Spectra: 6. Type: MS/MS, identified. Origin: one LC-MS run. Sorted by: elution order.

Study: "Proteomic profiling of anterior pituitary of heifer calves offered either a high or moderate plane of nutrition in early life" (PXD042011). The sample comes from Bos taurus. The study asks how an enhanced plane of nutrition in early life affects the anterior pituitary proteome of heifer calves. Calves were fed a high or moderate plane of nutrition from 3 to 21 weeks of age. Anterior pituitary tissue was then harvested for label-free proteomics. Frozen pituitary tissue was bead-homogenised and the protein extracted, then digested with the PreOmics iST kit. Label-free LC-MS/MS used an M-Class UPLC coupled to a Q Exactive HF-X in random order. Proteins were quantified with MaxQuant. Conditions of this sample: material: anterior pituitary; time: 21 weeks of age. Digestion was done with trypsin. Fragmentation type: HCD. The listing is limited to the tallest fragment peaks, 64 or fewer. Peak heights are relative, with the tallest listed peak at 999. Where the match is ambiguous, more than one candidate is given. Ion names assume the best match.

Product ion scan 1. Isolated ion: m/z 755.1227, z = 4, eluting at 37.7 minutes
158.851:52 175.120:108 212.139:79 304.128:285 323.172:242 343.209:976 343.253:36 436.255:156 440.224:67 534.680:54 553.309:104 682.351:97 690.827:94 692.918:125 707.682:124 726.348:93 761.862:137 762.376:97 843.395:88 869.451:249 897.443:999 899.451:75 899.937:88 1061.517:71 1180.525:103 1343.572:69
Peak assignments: 175.120 = y1 +R, 343.209 = y3 +PA, 690.827 = y13^2+, 726.348 = y14^2+ +A, 761.862 = y15^2+ +A, 843.395 = y16^2+ +Y, 899.937 = y17^2+ +L, 707.682 = y20^3+ +PPQ, 553.309 = b5, 682.351 = b6 +E, 897.443 = b8 +SQ, 440.224 = y4-H2O, 869.451 = a8, 323.172 = internal QPP, 436.255 = internal PPQL
Possible peptides:
#1 IRGPEESQPPQLYAAGEGEEPAPRDPAR | probable
Modifications: none | Species: Bos taurus | Residues whose order the peaks leave open: I1-E5, S7-Q8, P9-Q11, G16-D25, P26-A27

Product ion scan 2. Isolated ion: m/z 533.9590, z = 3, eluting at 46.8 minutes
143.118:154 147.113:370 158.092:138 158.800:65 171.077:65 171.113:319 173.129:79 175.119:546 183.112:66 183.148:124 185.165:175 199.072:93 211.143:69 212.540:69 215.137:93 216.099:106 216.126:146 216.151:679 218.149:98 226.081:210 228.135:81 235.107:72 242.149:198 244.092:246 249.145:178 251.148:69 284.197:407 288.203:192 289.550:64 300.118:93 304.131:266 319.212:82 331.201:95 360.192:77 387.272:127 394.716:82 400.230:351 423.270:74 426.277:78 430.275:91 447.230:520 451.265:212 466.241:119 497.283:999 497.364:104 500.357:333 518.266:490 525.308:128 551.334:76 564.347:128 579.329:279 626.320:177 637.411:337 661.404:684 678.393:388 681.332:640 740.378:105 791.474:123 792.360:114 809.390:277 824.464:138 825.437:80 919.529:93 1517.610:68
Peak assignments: 175.119 = y1 +R, 360.192 = y3 +QG, 447.230 = y4 +S, 518.266 = y5 +A, 681.332 = y6 +Y, 809.390 = y7 +Q, 215.137 = b2 +TL, 466.241 = b4 +HN, 579.329 = b5 +L, 678.393 = b6 +V, 791.474 = b7 +I, 919.529 = b8 +Q, 158.092 = y1-NH3, 792.360 = y7-NH3, 451.265 = b8-H2O^2+
Possible peptides:
#1 TLHNLVIQYASQGR | secure
Modifications: none | Residues whose order the peaks leave open: T1-L2, H3-N4, Q12-G13
Likely also present: VALVYGQMNEPPGAR, 3+, precursor 534.61. Ions: 171.113 = b2, 284.197 = b3, 400.230 = y4, 497.283 = y5, 626.320 = y6

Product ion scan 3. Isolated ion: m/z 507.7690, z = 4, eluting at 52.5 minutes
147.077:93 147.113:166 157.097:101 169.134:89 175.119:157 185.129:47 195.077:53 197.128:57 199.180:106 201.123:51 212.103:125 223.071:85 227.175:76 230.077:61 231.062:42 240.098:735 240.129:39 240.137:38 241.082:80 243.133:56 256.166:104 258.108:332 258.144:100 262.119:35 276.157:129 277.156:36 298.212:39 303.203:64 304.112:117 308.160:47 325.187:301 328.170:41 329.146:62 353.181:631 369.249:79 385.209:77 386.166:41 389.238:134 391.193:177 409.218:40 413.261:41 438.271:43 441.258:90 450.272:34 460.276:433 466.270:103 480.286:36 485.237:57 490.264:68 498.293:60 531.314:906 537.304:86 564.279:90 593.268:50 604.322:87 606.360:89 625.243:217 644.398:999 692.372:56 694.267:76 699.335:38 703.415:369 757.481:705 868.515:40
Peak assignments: 175.119 = y1 +R, 564.279 = y4 +PEY, 692.372 = y5 +K, 328.170 = b3 +GRN, 441.258 = b4 +I, 604.322 = b5 +Y, 413.261 = a4
Possible peptides:
#1 GRNIYLEDIYVKPEYR | probable
Modifications: none | Species: Bos taurus | Residues whose order the peaks leave open: G1-N3, L6-V11, P13-Y15

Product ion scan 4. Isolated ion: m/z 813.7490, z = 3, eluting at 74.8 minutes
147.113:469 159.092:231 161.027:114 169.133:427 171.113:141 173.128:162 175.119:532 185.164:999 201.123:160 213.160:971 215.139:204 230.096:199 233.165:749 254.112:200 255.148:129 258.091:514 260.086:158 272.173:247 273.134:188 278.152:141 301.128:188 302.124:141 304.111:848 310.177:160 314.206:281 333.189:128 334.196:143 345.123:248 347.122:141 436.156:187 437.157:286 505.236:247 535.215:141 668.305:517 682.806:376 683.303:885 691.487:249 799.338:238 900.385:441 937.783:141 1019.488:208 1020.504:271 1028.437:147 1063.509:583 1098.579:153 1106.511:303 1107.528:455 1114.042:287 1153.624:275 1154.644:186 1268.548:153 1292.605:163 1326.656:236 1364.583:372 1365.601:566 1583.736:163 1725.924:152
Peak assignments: 175.119 = y1 +R, 505.236 = y4 +SQD, 799.338 = y6 +MY, 900.385 = y7 +T, 1028.437 = y8 +Q, 1063.509 = y17^2+, 1114.042 = y18^2+ +T, 213.160 = b2 +VL, 314.206 = b3 +T, 185.164 = a2
Possible peptides:
#1 VLTPVIFREENLQTMYSQDR | probable
Modifications: none | Species: Bos taurus | Residues whose order the peaks leave open: V1-L2, P4-L12, M15-Y16, S17-D19

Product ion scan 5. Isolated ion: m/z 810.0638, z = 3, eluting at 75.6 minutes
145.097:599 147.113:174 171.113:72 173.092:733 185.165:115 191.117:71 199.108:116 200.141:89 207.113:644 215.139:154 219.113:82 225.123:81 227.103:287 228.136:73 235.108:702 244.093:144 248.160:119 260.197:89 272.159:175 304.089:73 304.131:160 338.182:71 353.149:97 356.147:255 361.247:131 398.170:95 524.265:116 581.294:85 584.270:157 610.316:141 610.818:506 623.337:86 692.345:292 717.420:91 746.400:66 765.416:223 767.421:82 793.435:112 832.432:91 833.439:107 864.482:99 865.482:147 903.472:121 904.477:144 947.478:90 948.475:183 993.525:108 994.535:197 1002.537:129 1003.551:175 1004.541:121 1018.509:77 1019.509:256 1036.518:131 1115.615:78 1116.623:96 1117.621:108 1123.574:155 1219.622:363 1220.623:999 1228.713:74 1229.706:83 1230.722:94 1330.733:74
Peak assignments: 338.182 = y2 +YR, 524.265 = y3 +W, 623.337 = y4 +V, 793.435 = y6 +GI, 1036.518 = y8 +NE, 173.092 = b2 +TA, 904.477 = y7-H2O, 1018.509 = y8-H2O, 1019.509 = y8-NH3, 145.097 = a2
Possible peptides:
#1 TATPTSTFTQQDINEGIVWYR | probable
Modifications: none | Species: Bos taurus | Residues whose order the peaks leave open: T1-A2, T3-I13, N14-E15, G16-I17, Y20-R21
Likely also present: SFYPEEVSSMVLTK, 2+, precursor 808.90. Ions: 147.113 = y1, 235.108 = b2, 248.160 = y2, 361.247 = y3, 398.170 = b3, 765.416 = y7, 864.482 = y8, 993.525 = y9, 1219.622 = y11

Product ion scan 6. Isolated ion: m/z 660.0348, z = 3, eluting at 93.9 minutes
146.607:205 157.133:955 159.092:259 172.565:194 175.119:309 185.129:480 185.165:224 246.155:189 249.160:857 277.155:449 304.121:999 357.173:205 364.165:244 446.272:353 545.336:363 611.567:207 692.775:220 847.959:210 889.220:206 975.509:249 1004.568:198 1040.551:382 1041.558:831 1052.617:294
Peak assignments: 175.119 = y1 +R, 446.272 = y4 +IAS, 545.336 = y5 +V, 975.509 = y9, 847.959 = y15^2+, 185.129 = b2 +AI, 157.133 = a2
Possible peptides:
#1 AIVNELLHLGC(cam)NVVIASR | probable
Modifications: carbamidomethylation on C11 | Species: Bos taurus | Residues whose order the peaks leave open: A1-I2, N4-L9, G10-V13, I15-S17